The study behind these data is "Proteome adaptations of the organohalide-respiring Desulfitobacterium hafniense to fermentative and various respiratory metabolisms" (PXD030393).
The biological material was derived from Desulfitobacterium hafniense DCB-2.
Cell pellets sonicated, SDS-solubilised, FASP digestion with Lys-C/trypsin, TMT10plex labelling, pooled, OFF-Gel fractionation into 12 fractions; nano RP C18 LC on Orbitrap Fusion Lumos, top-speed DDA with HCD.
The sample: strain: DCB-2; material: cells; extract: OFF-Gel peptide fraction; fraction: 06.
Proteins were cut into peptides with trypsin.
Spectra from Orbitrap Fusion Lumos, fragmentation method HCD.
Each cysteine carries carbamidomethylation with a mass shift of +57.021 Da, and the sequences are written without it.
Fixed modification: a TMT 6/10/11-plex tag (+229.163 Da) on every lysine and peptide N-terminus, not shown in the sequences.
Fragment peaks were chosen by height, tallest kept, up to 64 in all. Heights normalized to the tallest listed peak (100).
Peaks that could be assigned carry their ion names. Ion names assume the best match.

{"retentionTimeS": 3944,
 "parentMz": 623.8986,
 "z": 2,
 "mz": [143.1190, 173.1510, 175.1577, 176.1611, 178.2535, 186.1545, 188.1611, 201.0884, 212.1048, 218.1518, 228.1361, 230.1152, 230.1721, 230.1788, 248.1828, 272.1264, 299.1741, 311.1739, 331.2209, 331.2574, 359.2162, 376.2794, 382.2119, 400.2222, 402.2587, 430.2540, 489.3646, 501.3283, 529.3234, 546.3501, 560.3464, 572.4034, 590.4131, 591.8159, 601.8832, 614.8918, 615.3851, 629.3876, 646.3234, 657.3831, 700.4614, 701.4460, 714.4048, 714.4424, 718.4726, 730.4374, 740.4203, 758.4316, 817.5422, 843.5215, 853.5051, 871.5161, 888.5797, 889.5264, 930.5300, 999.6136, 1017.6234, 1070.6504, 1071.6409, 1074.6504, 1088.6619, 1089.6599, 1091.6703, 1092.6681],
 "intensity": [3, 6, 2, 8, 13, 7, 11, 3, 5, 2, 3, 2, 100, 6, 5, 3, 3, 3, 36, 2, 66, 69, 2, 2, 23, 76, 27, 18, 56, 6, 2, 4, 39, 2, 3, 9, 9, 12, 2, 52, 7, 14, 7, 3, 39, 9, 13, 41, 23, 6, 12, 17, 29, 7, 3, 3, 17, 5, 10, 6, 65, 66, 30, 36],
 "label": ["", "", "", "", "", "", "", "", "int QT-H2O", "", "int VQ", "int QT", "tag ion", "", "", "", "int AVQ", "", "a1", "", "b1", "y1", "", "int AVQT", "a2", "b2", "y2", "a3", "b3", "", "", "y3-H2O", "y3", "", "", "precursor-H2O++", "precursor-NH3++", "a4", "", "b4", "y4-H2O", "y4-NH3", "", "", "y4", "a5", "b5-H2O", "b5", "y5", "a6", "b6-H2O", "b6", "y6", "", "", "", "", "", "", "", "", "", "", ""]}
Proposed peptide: EAVQTIK
Confidence: 0.99
Formula: C50[13C]8H101N11[15N]2O16
Intensity explained: 70%
Bond coverage: 6 of 6
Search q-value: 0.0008
Precursor neutral mass: 1245.783 Da
Order not fixed by the main ion series: none